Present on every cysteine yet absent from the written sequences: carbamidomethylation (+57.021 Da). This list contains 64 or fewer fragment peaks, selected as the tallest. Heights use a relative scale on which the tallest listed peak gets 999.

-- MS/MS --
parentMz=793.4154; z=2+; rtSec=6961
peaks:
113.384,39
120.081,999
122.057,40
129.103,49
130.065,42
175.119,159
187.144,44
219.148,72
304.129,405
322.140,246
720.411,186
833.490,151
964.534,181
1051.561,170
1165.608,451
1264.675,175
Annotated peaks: imm(F) at 120.081, y10 at 1165.608, b3-H2O at 304.129, b3 at 322.140, y6 at 720.411, y8 at 964.534, y11 at 1264.675, y9 at 1051.561, y1 at 175.119, y7 at 833.490
Matches:
* SSFVNSMITSLLMR	90%
Molecular formula: C68H116N18O21S2
Calculated mass: 1584.8004 Da
Precursor error: +10.0 ppm
Bonds covered: 7 of 13
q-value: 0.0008
Residues whose order the peaks leave open: S1-F3, T9-M13

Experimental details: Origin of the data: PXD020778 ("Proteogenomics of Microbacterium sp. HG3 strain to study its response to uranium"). The biological material was derived from Microbacterium sp. The sample: strain: HG3. The digestion used trypsin. Measured on Q Exactive HF.